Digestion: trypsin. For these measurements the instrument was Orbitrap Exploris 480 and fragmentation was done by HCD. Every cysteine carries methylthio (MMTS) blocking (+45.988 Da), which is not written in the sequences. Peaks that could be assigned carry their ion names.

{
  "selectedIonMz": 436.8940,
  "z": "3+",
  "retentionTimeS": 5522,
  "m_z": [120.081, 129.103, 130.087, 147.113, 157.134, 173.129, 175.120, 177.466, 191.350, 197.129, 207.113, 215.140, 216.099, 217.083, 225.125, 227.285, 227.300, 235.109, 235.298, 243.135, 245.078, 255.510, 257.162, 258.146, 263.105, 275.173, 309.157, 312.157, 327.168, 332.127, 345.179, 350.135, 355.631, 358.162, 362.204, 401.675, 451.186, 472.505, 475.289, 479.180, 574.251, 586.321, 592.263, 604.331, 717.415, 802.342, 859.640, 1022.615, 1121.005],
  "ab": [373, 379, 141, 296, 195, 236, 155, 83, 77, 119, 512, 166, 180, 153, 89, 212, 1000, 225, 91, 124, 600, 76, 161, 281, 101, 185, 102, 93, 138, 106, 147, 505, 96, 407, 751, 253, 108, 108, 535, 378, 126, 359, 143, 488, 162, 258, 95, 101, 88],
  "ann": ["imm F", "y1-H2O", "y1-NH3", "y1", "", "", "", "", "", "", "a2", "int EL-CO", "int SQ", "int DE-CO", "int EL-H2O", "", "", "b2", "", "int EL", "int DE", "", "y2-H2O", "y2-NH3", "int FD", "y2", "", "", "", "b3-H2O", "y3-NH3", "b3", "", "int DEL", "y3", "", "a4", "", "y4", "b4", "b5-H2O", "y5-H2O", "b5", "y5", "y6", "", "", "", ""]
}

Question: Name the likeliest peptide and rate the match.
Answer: SFDELLELSQK - 99%

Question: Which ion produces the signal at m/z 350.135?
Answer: At m/z 350.135 the ion is b3, which denotes the first 3 residues (SFD), charge 1+.

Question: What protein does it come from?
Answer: Pantothenate kinase 2 (PANK2, Q8L5Y9), residues 286 to 296 (not unique: other genes encoding it, 1).

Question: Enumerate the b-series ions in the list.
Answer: b2, b3, b4 and b5.